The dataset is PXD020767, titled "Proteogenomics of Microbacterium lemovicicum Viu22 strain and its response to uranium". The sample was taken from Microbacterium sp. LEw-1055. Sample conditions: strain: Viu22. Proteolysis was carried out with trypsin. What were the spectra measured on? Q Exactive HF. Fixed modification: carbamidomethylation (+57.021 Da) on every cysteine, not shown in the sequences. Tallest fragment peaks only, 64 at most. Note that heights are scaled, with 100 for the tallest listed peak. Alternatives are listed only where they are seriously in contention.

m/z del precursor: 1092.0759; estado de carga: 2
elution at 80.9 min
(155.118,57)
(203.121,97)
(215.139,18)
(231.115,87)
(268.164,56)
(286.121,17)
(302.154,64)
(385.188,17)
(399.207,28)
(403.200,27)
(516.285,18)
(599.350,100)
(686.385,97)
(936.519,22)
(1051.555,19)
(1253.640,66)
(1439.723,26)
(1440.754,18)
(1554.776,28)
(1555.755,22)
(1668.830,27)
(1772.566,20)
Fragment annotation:
a2: 203.12
int TL: 215.14
b2: 231.12
b3: 302.15
b4-H2O: 385.19
b4: 403.20
b5: 516.29
y6: 599.35
y7: 686.39
y9: 936.52
y10: 1051.56
y12: 1253.64
y14: 1439.72
y15: 1554.78
Putative IDs:
* VMATLLDSVTTDHISPAGNIK | 99%
Precursor error: +3.1 ppm; Share of listed intensity explained: 74%; Backbone bonds with an ion: 11 of 20; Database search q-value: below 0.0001; Observed mass: 2182.137 Da; Residues whose order the peaks leave open: V1-M2, S8-V9, H13-I14, P16-K21